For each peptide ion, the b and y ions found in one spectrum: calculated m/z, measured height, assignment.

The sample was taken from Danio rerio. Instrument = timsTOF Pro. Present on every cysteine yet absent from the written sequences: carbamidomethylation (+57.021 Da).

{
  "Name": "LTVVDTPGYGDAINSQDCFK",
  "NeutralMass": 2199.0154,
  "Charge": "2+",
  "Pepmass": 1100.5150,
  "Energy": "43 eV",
  "productMz": [1672.727,1571.679,1474.627,1417.605,1254.542,1197.521,1189.574,1118.536,1082.494,1011.456,1003.509,946.488,898.372,784.329,783.425,726.403,697.297,629.350,569.239,528.303,454.212,413.276,314.207,294.181],
  "relInt": [0.37,0.63,0.53,0.72,0.15,0.55,0.43,0.38,0.75,0.15,0.52,0.33,0.60,0.70,0.15,0.17,0.22,1.00,0.80,0.27,0.53,0.50,0.55,0.15],
  "annotation": ["y15","y14","y13","y12","y11","y10","b12","b11","y9","y8","b10","b9","y7","y6","b8","b7","y5","b6","y4","b5","y3","b4","b3","y2"]
}

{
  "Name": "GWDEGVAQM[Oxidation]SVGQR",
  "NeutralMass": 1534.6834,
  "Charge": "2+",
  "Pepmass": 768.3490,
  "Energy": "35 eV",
  "productMz": [1292.590,1177.563,1048.520,991.499,990.399,892.431,843.363,821.393,715.305,693.335,644.267,546.299,545.199,488.178,459.267,360.199,359.135,303.178,244.108],
  "relInt": [0.09,0.25,0.10,0.23,0.08,0.65,0.13,0.13,0.15,0.45,0.34,0.13,0.43,0.32,0.39,1.00,0.34,0.45,0.37],
  "annotation": ["y12","y11","y10","y9","b9","y8","b8","y7","b7","y6","b6","y5","b5","b4","y4","y3","b3","y2","b2"]
}

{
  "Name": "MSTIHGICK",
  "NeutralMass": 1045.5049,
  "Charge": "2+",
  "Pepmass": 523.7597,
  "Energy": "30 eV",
  "productMz": [915.472,900.407,828.440,740.376,727.392,627.292,614.308,570.270,477.249,420.228,320.127,307.143,219.080],
  "relInt": [0.14,0.07,0.14,0.08,0.19,0.11,1.00,0.08,0.37,0.08,0.09,0.27,0.04],
  "annotation": ["y8","b8","y7","b7","y6","b6","y5","b5","y4","y3","b3","y2","b2"]
}

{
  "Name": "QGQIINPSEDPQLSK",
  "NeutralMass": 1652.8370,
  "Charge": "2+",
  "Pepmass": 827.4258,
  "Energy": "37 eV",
  "productMz": [1227.622,1114.537,1082.511,1000.495,816.410,751.410,687.367,654.357,572.340,540.314,475.287,427.230,314.146],
  "relInt": [0.48,0.14,0.42,0.37,0.33,0.51,0.39,0.74,0.68,0.61,0.15,1.00,0.62],
  "annotation": ["y11","y10","b10","y9","y7","b7","y6","b6","y5","b5","y4","b4","b3"]
}

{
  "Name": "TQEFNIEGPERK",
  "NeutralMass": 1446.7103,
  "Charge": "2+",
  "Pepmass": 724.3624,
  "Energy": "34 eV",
  "productMz": [1218.611,1145.511,1089.569,942.500,862.394,828.457,733.352,715.373,620.267,586.331,529.309,506.225,432.257,359.156,303.214,230.114],
  "relInt": [0.15,0.11,0.20,0.34,0.06,0.20,0.06,0.88,0.44,1.00,0.17,0.11,0.23,0.86,0.11,0.12],
  "annotation": ["y10","b10","y9","y8","b7","y7","b6","y6","b5","y5","y4","b4","y3","b3","y2","b2"]
}

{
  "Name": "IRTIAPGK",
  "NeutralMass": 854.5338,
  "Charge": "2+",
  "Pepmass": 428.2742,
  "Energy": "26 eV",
  "productMz": [742.457,709.436,652.414,586.356,555.361,485.308,484.324,372.224,371.240,301.187,270.192,204.134],
  "relInt": [0.01,0.21,0.02,0.02,1.00,0.01,0.21,0.05,0.10,0.21,0.04,0.03],
  "annotation": ["y7","b7","b6","y6","b5","y5","b4","y4","b3","y3","b2","y2"]
}

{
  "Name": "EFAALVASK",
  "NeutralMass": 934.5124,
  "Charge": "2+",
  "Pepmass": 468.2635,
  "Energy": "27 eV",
  "productMz": [806.477,659.409,588.372,532.277,517.334,419.193,404.250,348.155,305.182,277.118,234.145],
  "relInt": [0.18,0.33,0.45,0.09,0.45,0.16,1.00,0.16,0.61,0.16,0.20],
  "annotation": ["y8","y7","y6","b5","y5","b4","y4","b3","y3","b2","y2"]
}

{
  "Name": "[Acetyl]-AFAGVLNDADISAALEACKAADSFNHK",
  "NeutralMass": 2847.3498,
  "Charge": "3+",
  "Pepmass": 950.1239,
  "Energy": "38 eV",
  "productMz": [1248.579,1230.595,1181.061,1124.519,1009.984,974.465,889.416,860.410,830.404,745.856,632.315,601.334,589.275,488.250,398.215,389.182,332.160,261.123],
  "relInt": [0.16,0.26,0.26,0.07,0.13,0.44,0.07,0.31,0.12,0.49,0.10,0.24,0.42,0.48,0.32,1.00,0.97,0.35],
  "annotation": ["y11","y23²⁺","y22²⁺","y21²⁺","y19²⁺","y18²⁺","y8","y16²⁺","b8","y13²⁺","y5","b6","y10²⁺","b5","y3","b4","b3","b2"]
}

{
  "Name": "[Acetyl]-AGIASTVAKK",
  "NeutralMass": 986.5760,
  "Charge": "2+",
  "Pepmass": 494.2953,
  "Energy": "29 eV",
  "productMz": [874.536,817.514,713.383,704.430,642.346,633.393,546.361,445.313,442.230,355.198,346.245,284.160,275.208],
  "relInt": [0.07,0.12,0.10,1.00,0.02,0.85,0.22,0.10,0.07,0.20,0.34,0.18,0.10],
  "annotation": ["y9","y8","b8","y7","b7","y6","y5","y4","b5","b4","y3","b3","y2"]
}

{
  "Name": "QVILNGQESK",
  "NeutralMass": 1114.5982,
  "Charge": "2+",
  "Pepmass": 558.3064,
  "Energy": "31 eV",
  "productMz": [987.547,969.500,888.479,882.468,775.394,753.425,662.310,625.367,568.345,548.267,491.246,454.302,363.187,341.218,234.145,228.134],
  "relInt": [0.14,0.05,0.22,0.03,0.48,0.01,1.00,0.03,0.03,0.31,0.13,0.02,0.03,0.04,0.06,0.05],
  "annotation": ["y9","b9","y8","b8","y7","b7","y6","b6","b5","y5","y4","b4","y3","b3","y2","b2"]
}

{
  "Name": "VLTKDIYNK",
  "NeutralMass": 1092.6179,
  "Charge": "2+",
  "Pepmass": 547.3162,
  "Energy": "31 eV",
  "productMz": [994.557,947.520,881.473,833.477,780.425,670.413,652.330,557.329,537.303,442.302,424.219,314.207,261.156,213.160],
  "relInt": [0.17,0.08,1.00,0.27,0.71,0.27,0.75,0.73,0.68,0.14,0.82,0.25,0.41,0.11],
  "annotation": ["y8","b8","y7","b7","y6","b6","y5","b5","y4","b4","y3","b3","y2","b2"]
}

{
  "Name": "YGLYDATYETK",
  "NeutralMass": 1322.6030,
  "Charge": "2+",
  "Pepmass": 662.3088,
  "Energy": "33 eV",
  "productMz": [1160.547,1103.526,1076.457,990.441,827.378,784.351,712.351,683.304,641.314,612.266,540.266,497.239,377.203,334.176,248.160,221.092],
  "relInt": [0.26,0.22,0.09,0.98,0.64,0.11,0.94,0.08,0.60,0.40,0.42,0.19,0.34,1.00,0.33,0.34],
  "annotation": ["y10","y9","b9","y8","y7","b7","y6","b6","y5","b5","y4","b4","y3","b3","y2","b2"]
}

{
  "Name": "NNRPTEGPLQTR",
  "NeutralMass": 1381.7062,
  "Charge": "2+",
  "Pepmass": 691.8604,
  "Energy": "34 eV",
  "productMz": [1107.554,998.527,979.496,901.474,800.426,769.359,712.337,671.383,614.362,404.225,385.194,276.167,229.093],
  "relInt": [0.56,0.98,0.18,0.23,0.47,0.61,0.61,1.00,0.42,0.16,0.96,1.00,0.88],
  "annotation": ["b10","y9","b9","y8","y7","b7","b6","y6","y5","y3","b3","y2","b2"]
}